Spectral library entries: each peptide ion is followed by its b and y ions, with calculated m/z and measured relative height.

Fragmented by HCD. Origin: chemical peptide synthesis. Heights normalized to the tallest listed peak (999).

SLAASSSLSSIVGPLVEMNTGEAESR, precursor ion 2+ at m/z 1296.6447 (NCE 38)
175.119 305 y1
201.123 138 b2
262.151 516 y2
272.160 146 b3
343.198 122 b4
430.230 315 b5
462.231 387 y4
517.262 126 b6
591.273 45 y5
604.294 173 b7
648.295 121 y6
717.378 88 b8
749.342 118 y7
863.385 153 y8
994.426 405 y9
1123.468 243 y10
1222.537 139 y11
1432.674 497 y13
1489.695 999 y14
1588.764 663 y15
1701.848 110 y16
1788.880 116 y17
1875.912 92 y18

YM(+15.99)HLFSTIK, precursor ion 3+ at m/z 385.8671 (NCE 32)
147.113 999 y1
181.126 12 y3++
224.586 66 b3++
224.642 12 y4++
260.197 475 y2
281.128 8 b4++
298.176 9 y5++
311.106 67 b2
354.662 8 b5++
361.245 217 y3
398.178 251 b6++
423.248 237 y7++
448.165 634 b3
448.277 563 y4
496.765 88 y8++
561.249 168 b4
595.345 310 y5
708.317 39 b5
708.429 222 y6
795.349 11 b6
845.488 30 y7
896.397 4 b7

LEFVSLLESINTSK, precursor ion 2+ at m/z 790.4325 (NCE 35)
147.113 446 y1
234.145 109 y2
243.134 999 b2
390.202 298 b3
449.235 185 y4
546.301 100 y10++
562.320 78 y5
576.303 66 b5
649.352 217 y6
778.394 226 y7
891.478 308 y8
1004.562 148 y9
1091.594 351 y10
1190.663 124 y11
1337.731 103 y12

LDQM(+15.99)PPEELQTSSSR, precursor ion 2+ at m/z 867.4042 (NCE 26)
175.119 5 y1
229.118 21 b2
262.151 14 y2
349.183 33 y3
357.177 278 b3
436.215 44 y4
504.212 553 b4
537.263 88 y5
567.275 24 y10++
601.265 35 b5
615.802 684 y11++
665.321 64 y6
689.319 131 y12++
698.318 4 b6
753.349 96 y13++
778.405 70 y7
810.862 11 y14++
827.360 24 b7
907.448 55 y8
956.403 21 b8
1036.491 13 y9
1069.487 22 b9
1133.543 143 y10
1197.546 19 b10
1230.596 999 y11
1298.593 4 b11
1377.631 35 y12

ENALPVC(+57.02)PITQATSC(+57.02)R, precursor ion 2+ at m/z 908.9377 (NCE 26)
175.119 6 y1
244.093 105 b2
315.130 946 b3
335.150 6 y2
422.182 29 y3
428.214 267 b4
523.229 39 y4
525.267 14 b5
594.266 56 y5
597.274 132 y10++
624.335 37 b6
695.334 949 y12++
722.325 53 y6
751.876 165 y13++
784.366 52 b7
823.373 102 y7
994.503 8 b9
1033.510 505 y9
1193.540 261 y10
1292.609 45 y11
1294.646 14 b12
1389.661 999 y12
1502.745 10 y13

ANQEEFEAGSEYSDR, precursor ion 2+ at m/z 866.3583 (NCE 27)
175.119 142 y1
186.087 156 b2
290.146 96 y2
314.146 170 b3
377.178 137 y3
443.188 207 b4
540.241 229 y4
572.231 179 b5
669.284 137 y5
719.299 104 b6
756.316 191 y6
773.818 166 y13++
813.337 999 y7
884.374 882 y8
1013.417 565 y9
1160.485 970 y10
1289.528 655 y11
1418.571 453 y12

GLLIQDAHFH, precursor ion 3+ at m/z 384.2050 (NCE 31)
156.077 999 y1
171.113 761 b2
220.606 212 y3++
256.124 198 y4++
284.197 160 b3
303.145 970 y2
313.638 47 y5++
377.667 149 y6++
440.204 383 y3
511.241 395 y4
626.268 754 y5
754.327 423 y6
867.411 117 y7

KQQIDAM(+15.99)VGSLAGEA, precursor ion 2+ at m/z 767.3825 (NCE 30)
219.098 271 y2
257.161 113 b2
276.119 461 y3
347.156 576 y4
385.219 273 b3
416.205 656 b7++
460.240 218 y5
465.739 328 b8++
494.250 772 b9++
498.303 513 b4
537.766 870 b10++
547.272 90 y6
594.308 249 b11++
604.294 128 y7
613.330 449 b5
629.827 297 b12++
658.337 172 b13++
684.367 491 b6
703.362 150 y8
722.859 91 b14++
831.403 991 b7
930.471 719 b8
987.493 413 b9
1074.525 999 b10
1187.609 520 b11
1258.646 322 b12
1315.667 154 b13

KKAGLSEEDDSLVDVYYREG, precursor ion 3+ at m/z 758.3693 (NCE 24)
129.102 206 b2++
257.197 31 b2
344.158 32 y5++
361.183 105 y3
479.746 53 b9++
498.340 40 b5
500.740 77 y8++
524.246 263 y4
537.259 97 b10++
580.775 147 b11++
637.317 846 b12++
686.851 999 b13++
687.310 830 y5
744.365 692 b14++
786.378 289 y6
793.899 445 b15++
843.457 35 b8
875.431 129 b16++
901.405 849 y7
956.962 44 b17++
1000.473 425 y8
1035.013 35 b18++
1073.511 43 b10
1113.557 43 y9
1160.543 57 b11
1273.627 66 b12

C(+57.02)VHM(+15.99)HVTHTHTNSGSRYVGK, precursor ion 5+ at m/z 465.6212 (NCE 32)
147.113 246 y1
204.134 507 y2
237.138 284 y6+++
341.133 365 b5++
397.165 440 b3
427.230 533 y8++
481.908 479 y13+++
484.251 692 y9++
515.590 421 y14+++
534.775 999 y10++
548.613 590 y15+++
594.299 403 y16+++
603.305 554 y11++
653.829 639 y12++
681.260 439 b5
766.421 459 y7
853.453 338 y8

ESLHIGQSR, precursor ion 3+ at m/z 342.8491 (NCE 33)
175.119 503 y1
262.151 463 y2
349.191 437 y6++
390.210 209 y3
405.733 44 y7++
447.231 999 y4
560.315 766 y5
697.374 124 y6

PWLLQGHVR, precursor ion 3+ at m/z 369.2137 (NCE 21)
175.119 143 y1
206.127 98 y3++
234.638 91 y4++
274.187 205 y2
284.139 344 b2
298.667 66 y5++
355.209 416 y6++
397.223 238 b3
411.246 241 y3
411.751 999 y7++
416.727 71 b7++
468.268 650 y4
504.791 921 y8++
510.307 171 b4
596.326 478 y5
709.410 462 y6
822.494 88 y7